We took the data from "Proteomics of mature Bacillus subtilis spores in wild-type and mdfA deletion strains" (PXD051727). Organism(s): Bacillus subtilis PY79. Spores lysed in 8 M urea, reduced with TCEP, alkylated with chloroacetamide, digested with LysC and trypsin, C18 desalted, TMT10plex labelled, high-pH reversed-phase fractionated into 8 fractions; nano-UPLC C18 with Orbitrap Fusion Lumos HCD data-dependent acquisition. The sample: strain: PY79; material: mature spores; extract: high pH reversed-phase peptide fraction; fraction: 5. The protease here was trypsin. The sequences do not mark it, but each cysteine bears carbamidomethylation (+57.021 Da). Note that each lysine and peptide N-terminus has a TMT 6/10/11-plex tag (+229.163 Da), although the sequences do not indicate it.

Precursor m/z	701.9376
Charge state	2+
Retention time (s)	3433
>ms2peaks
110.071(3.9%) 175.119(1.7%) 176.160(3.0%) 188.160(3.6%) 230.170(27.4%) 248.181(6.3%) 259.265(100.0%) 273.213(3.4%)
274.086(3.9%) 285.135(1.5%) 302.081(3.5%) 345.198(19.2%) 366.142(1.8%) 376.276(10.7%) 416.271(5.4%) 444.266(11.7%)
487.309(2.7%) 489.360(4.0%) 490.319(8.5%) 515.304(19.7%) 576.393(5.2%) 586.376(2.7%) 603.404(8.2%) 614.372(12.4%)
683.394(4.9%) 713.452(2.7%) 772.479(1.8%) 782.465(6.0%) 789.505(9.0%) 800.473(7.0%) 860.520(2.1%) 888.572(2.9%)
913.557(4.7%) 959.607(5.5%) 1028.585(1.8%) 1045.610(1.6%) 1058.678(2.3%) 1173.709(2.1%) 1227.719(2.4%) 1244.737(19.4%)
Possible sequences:
1. DVAVSVLNK | almost certain
PTMs: only the fixed ones
Elemental formula: C57[13C]8H113N13[15N]2O18
Calculated mass: 1401.8597 Da
Intensity explained: 50%
Protein's organism: Bacillus subtilis
Observed mass: 1401.861 Da
Order not shown by the fragments: S5-V6
Annotated peaks:
  230.17 whole tag
  345.20 b1
  376.28 y1
  416.27 a2
  444.27 b2
  487.31 a3
  490.32 y2
  515.30 b3
  586.38 y3-17
  603.40 y3
  614.37 b4
  683.39 b5-18
  772.48 y5-17
  782.47 b6-18
  789.51 y5
  800.47 b6
  888.57 y6
  913.56 b7
  959.61 y7
  1058.68 y8